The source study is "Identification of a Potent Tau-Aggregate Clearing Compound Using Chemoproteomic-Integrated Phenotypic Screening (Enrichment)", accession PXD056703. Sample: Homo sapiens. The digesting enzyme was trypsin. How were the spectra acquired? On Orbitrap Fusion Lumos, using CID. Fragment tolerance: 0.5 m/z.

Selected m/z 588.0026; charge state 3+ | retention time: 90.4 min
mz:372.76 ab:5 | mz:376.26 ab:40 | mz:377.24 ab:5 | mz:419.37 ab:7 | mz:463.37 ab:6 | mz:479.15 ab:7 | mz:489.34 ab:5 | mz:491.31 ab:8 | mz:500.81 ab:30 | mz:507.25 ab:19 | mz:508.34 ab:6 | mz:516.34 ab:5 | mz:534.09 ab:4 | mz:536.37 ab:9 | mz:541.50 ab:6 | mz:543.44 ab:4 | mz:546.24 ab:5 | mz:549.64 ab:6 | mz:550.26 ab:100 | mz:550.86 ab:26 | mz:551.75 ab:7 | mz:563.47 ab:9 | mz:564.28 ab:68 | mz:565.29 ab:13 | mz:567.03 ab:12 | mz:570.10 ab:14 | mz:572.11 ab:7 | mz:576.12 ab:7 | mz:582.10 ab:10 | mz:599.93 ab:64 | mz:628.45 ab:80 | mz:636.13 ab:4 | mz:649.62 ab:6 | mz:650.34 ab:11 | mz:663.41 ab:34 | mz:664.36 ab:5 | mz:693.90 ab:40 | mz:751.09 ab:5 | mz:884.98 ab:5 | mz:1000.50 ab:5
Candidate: (tmt)-AGSEGLQQVVGMK(tmt)
How sure: fairly high, 90%
Alternatives: none
Calculated mass: 1760.9860 Da; Mass error: -0.0 ppm; Explained intensity: 75%; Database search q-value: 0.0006; Protein: Immunity-related GTPase family Q protein (IRGQ, Q8WZA9); Location: 389-401; Protein's organism: Homo sapiens
Ions assigned: y1 376.26, y1 13C 377.24, y2-H2O 489.34, b8++ 500.81, y2 507.25, y2 13C 508.34, b9++ 550.26, y3 564.28, y3 13C 565.29, prec-H2O+++ 582.10, b10++ 599.93, b11++ 628.45, y10-H2O++ 650.34, y4 663.41, y4 13C 664.36, b12++ 693.90, b8 1000.50